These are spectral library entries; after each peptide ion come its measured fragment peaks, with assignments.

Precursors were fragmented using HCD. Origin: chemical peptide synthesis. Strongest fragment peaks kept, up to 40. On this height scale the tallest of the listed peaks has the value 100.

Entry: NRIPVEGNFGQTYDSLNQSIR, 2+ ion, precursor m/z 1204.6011
158.092	5	y(1)-NH3
175.119	22	y(1)
237.096	4	?
254.125	28	b(2)-NH3
271.151	21	b(2)
356.242	6	a(3)
367.208	8	b(3)-NH3
375.232	4	y(3)
384.236	11	b(3)
503.298	4	y(4)
580.360	8	b(5)
600.304	5	y(5)-NH3
617.338	6	y(5)
681.400	5	a(6)
709.397	26	b(6)
817.275	5	?
817.452	91	y(7)
880.462	5	b(8)
932.478	5	y(8)
999.534	5	?
1004.471	5	y(18)-NH3 2+
1012.977	6	y(18) 2+
1013.487	11	y(18) 2+ M+1
1095.559	7	y(9)
1182.589	11	?
1183.578	4	?
1187.090	4	?
1187.578	9	?
1190.099	9	?
1195.615	27	parent-H2O 2+
1196.094	100	parent-NH3 2+
1196.581	95	y(10)
1313.663	4	b(12)
1381.660	9	y(12)
1528.732	6	y(13)
1574.732	5	b(14)-NH3
1591.743	47	b(14)
1657.086	4	?
1699.802	20	y(15)
1828.834	5	y(16)
Confidence: near certain

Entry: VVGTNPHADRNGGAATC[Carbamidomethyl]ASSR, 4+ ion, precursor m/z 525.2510
129.102	9	?
141.066	5	internal GT-H2O
159.077	5	internal GT
171.149	63	a(2)
199.144	15	b(2)
235.120	7	internal PH
255.109	6	?
420.220	9	y(4)
510.899	28	y(15) 3+
537.249	6	?
537.576	5	?
543.249	58	y(16) 3+
569.914	6	?
575.267	5	?
575.591	8	?
580.247	10	y(5)
581.261	10	y(17) 3+
603.928	6	?
604.281	15	y(12) 2+
612.603	5	?
614.945	7	y(18) 3+
622.275	8	?
627.951	20	?
628.282	27	?
633.953	84	y(19) 3+
660.970	7	?
661.302	22	?
661.648	9	?
661.794	14	y(13) 2+
666.976	33	y(20) 3+
681.298	11	y(6)
697.315	56	y(14) 2+
751.364	7	b(16)-NH3 2+
752.336	7	y(7)
765.845	30	y(15) 2+
770.841	5	?
805.364	7	y(8)-H2O
814.371	100	y(16) 2+
871.394	15	y(17) 2+
950.426	5	y(19) 2+
Confidence: near certain

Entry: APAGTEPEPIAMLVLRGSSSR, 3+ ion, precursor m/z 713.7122
129.102	2	?
141.102	17	a(2)
169.097	19	b(2)
175.119	4	y(1)
183.149	2	?
212.103	2	?
226.118	7	internal PAG
227.102	5	internal EP
240.134	5	b(3)
297.156	3	b(4)
309.156	6	?
327.166	4	internal PAGT
341.144	2	?
380.193	3	b(5)-H2O
438.198	4	?
456.207	5	internal PAGTE
493.236	3	y(5)
499.250	3	a(6)
509.235	4	b(6)-H2O
527.244	5	b(6)
588.828	3	y(11) 2+
684.026	4	?
685.389	3	y(13)-NH3 2+
690.033	7	y(20) 3+
690.368	11	y(20) 3+ M+1
693.898	29	y(13) 2+
708.043	4	parent-NH3 3+
758.418	4	y(14) 2+
797.942	3	y(15)-H2O 2+
798.437	4	y(15)-NH3 2+
806.945	100	y(15) 2+
862.459	5	y(16)-H2O 2+
871.467	17	y(16) 2+
921.990	11	y(17) 2+
941.499	4	y(18)-H2O 2+
950.503	32	y(18) 2+
977.014	4	y(19)-H2O 2+
986.021	32	y(19) 2+
1034.533	2	?
1159.617	2	y(11)-NH3
Confidence: near certain

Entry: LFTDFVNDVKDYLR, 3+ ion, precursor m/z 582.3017
120.081	80	Imm-F
129.102	7	?
175.119	10	y(1)
217.082	12	internal TD
219.149	7	?
233.165	88	a(2)
249.123	4	internal FT
261.160	28	b(2)
263.103	8	internal DF
329.146	5	internal VND
346.140	6	internal FTD-H2O
364.150	35	internal FTD
397.231	13	y(6) 2+
451.267	20	y(3)
463.219	5	internal TDFV
476.213	5	internal DFVN
511.767	21	y(8) 2+
536.606	5	?
538.603	6	?
538.937	9	?
561.300	21	y(9) 2+
566.293	25	y(4)
576.296	8	parent-H2O 3+
634.835	49	y(10) 2+
692.352	32	y(11) 2+
694.389	29	y(5)
733.869	7	y(12)-H2O 2+
734.367	12	y(12)-NH3 2+
734.857	6	?
742.872	100	y(12) 2+
747.862	17	?
793.457	18	y(6)
807.401	16	y(13)-H2O 2+
816.405	27	y(13) 2+
908.485	16	y(7)
922.482	7	?
1005.501	9	y(8)-NH3
1022.527	50	y(8)
1034.492	5	b(9)-NH3
1121.597	14	y(9)
Confidence: near certain

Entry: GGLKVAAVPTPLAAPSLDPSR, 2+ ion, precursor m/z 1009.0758
129.102	39	?
136.076	3	?
171.112	4	internal GL
175.119	12	y(1)
183.149	6	?
199.107	4	internal PT
228.134	5	b(3)
242.150	5	internal VAA
242.185	5	internal LK
282.181	5	internal PLA
299.170	4	?
299.207	4	internal GLK
311.180	4	?
341.187	6	?
342.128	4	?
342.177	7	y(3)-NH3
353.218	5	internal PLAA
356.231	4	b(4)
359.203	100	y(3)
370.250	4	?
409.246	3	internal PTPL
413.201	7	internal PSLD
437.288	11	b(5)-H2O
443.176	5	?
455.297	12	b(5)
469.322	3	?
481.308	3	?
526.334	8	b(6)
597.373	10	b(7)
696.444	4	b(8)
754.372	3	y(7)-NH3
771.397	6	y(7)
1123.610	4	y(11)
1277.678	3	?
1303.685	3	?
1321.710	37	y(13)
1411.787	7	?
1420.768	5	y(14)
1491.814	5	y(15)
1562.851	5	y(16)
Confidence: near certain